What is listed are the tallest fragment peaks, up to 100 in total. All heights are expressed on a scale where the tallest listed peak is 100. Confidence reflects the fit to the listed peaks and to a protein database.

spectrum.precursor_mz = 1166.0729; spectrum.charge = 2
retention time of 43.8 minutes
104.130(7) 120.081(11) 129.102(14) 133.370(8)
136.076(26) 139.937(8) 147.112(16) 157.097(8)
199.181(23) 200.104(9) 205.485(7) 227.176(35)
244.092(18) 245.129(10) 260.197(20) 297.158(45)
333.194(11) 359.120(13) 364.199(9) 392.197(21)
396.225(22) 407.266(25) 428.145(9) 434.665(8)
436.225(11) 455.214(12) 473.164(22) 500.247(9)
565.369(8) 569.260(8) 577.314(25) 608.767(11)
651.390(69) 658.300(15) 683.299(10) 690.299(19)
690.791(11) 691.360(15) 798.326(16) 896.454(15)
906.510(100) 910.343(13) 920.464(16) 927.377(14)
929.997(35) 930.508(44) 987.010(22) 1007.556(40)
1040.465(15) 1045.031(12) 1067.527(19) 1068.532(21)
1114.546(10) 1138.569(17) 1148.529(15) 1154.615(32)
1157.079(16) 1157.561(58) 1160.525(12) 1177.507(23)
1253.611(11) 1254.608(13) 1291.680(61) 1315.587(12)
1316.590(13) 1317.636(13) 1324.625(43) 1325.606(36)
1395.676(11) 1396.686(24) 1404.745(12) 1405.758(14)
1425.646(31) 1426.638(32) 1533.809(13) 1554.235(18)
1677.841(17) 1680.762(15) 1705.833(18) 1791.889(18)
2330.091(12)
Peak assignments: 906.510 y8+, 651.390 y5+, 1291.680 y11+, 1157.561 prec-NH3++, 1007.556 y9+, 929.997 y16++, 1154.615 y10+, 1426.638 b12+ isotope, 1425.646 b12+, 407.266 y3+, 1177.507 b10+, 473.164 b4+, 987.010 y17++, 392.197 internal PFF, 260.197 y2+, 244.092 b2+, 1157.079 prec-H2O++, 798.326 b7+, 147.112 y1+, 1680.762 b15+, 1040.465 b9+, 129.102 y1-H2O+, 927.377 b8+, 1405.758 y12+ isotope, 359.120 b3+, 1533.809 y13+, 910.343 b8-NH3+, 1404.745 y12+, 455.214 internal PIDE, 120.081 Imm-F, 245.129 internal PF, 683.299 b6+, 500.247 internal PGTPF
ID: NEDNPIDEIHFTPGTPFFLK
Reliability: 0.99
Modified residues: none
Molecular formula: C108H155N25O33
Precursor error: +4.0 ppm
Intensity explained: 51%
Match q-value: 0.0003
Cleavage: one end was not made by the enzyme

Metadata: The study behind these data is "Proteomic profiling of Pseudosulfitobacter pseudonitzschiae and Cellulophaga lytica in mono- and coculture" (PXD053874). Organisms in this study: Cellulophaga lytica and Pseudosulfitobacter pseudonitzschiae. The sample: material: cells from agar colonies; medium: RMAR agar (1.2% agar). Digestion of the proteins employed trypsin. Acquisition details: instrument Orbitrap Exploris 480, fragmentation HCD.